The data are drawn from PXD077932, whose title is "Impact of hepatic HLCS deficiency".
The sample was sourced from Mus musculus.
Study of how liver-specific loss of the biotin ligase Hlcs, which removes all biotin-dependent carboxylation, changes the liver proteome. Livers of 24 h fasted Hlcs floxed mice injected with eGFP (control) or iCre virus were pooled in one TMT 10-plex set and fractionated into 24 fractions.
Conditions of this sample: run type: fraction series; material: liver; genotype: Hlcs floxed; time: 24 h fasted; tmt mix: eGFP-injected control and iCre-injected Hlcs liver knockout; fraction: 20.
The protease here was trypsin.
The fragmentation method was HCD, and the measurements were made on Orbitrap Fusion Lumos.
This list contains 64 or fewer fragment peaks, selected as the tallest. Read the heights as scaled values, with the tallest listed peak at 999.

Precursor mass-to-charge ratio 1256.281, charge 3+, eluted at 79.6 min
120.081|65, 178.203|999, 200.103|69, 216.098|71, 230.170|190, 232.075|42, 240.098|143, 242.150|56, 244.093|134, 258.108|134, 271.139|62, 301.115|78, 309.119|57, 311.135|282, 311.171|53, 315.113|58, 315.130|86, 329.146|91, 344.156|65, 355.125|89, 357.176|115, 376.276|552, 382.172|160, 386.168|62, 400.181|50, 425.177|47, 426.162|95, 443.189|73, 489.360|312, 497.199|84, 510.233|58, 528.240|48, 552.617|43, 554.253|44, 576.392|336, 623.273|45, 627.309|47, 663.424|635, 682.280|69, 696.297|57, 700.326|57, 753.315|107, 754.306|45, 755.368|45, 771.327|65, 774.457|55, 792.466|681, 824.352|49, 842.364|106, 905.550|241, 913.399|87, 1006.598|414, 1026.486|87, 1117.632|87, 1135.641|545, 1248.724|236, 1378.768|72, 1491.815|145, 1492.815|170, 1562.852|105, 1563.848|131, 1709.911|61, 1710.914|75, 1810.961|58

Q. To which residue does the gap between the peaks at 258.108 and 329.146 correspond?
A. A residue mass of 71.037, that of alanine (A), matches the observed gap of 71.038.

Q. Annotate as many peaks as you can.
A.
mz,ion
120.08,imm F
200.10,internal QA
216.10,internal QS
230.17,whole tag
232.08,internal C[Carbamidomethyl]A
240.10,b2-H2O
242.15,internal LQ
244.09,internal DQ
258.11,b2
271.14,internal QAA
301.12,internal QGD
311.14,b3-H2O
315.13,internal ANE
329.15,b3
344.16,internal QSQ
357.18,internal QLD
376.28,y1
382.17,b4-H2O
400.18,b4
489.36,y2
510.23,b5-H2O
528.24,b5
576.39,y3
663.42,y4
682.28,b7-H2O
753.32,b8-H2O
754.31,b8-NH3
771.33,b8
774.46,y5-H2O
792.47,y5
824.35,b9-H2O
842.36,b9
905.55,y6
913.40,b10
1006.60,y7
1026.49,b11
1117.63,y8-H2O
1135.64,y8
1248.72,y9
1491.82,y11
1492.82,y11 M+1
1562.85,y12
1563.85,y12 M+1
1709.91,y13
1710.91,y13 M+1
1810.96,y14

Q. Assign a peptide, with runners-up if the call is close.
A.
  EQAAQGDAAALQSQLDQC[Carbamidomethyl]ATFANEIETIESSLK[TMT6plex]	99%